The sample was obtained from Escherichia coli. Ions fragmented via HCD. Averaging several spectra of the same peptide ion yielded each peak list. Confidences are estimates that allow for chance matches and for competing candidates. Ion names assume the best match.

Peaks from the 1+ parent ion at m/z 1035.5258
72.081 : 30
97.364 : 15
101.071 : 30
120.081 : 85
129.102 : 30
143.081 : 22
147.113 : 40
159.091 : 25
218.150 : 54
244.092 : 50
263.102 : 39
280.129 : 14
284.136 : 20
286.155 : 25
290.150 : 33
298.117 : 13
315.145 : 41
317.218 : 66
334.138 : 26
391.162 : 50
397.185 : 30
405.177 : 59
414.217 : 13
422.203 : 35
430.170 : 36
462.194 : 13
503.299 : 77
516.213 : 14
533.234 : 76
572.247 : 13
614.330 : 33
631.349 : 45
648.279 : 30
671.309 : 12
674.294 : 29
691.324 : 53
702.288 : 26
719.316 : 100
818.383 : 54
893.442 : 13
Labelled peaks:
147.113: y_1+ +K
218.150: y_2+ +A
317.218: y_3+ +V
503.299: y_4+ +W
631.349: y_5+ +Q
893.442: y_7+ +FD
143.081: b_2+ +AA
290.150: b_3+ +F
405.177: b_4+ +D
533.234: b_5+ +Q
719.316: b_6+ +W
818.383: b_7+ +V
129.102: y_1-H2O+
614.330: y_5-NH3+
516.213: b_5-NH3+
702.288: b_6-NH3+
691.324: a_6+
244.092: int DQ
263.102: int FD
286.155: int WV
315.145: int QW
334.138: int AFD
391.162: int FDQ
414.217: int QWV
430.170: int DQW
462.194: int AFDQ
72.081: imm V
101.071: imm Q
120.081: imm F
159.091: imm W
Plausible peptides:
  AAFDQWVAK (confidence 0.99)
Modifications: none
Calculated mass: 1034.5185 Da
Share of listed intensity explained: 86%
Cleavages seen: 7 of 8
Protein match: Cytochrome bo(3) ubiquinol oxidase subunit 2 (cyoA, P0ABJ1)
Residues whose order the peaks leave open: none